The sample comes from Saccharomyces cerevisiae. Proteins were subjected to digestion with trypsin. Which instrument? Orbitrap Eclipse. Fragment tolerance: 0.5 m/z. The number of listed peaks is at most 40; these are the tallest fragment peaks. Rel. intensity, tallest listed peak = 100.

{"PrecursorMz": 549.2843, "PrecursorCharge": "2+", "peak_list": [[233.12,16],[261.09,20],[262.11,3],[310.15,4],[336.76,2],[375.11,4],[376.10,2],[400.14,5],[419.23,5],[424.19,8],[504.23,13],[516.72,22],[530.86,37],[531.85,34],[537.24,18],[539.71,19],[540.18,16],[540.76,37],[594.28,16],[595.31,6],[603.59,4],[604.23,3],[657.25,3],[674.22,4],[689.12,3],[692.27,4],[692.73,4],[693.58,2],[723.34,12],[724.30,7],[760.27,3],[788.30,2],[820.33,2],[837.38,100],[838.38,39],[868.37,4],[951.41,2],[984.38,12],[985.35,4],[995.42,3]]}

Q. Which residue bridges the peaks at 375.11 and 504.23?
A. A difference of 129.12 is observed; it matches glutamate (E), residue mass 129.04.

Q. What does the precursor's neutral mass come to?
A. Result 1096.554 Da; calc: (m/z − 1.00728) × 2.

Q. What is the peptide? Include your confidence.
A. IFNEGLNYK (very high)

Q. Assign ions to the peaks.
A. 233.12 (a2), 261.09 (b2), 310.15 (y2), 375.11 (b3), 419.23 (y7++), 424.19 (y3), 504.23 (b4), 537.24 (y4), 540.18 (precursor-H2O++), 594.28 (y5), 595.31 (y5 13C), 657.25 (b6-NH3), 674.22 (b6), 723.34 (y6), 788.30 (b7), 820.33 (y7-NH3), 837.38 (y7), 838.38 (y7 13C), 951.41 (b8), 984.38 (y8), 985.35 (y8 13C)

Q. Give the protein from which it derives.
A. Protein MUM2 (MUM2, P38236), residues 217 to 225.

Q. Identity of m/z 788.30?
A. Peak at m/z 788.30, assigned b7: the first 7 residues (IFNEGLN), charge 1+.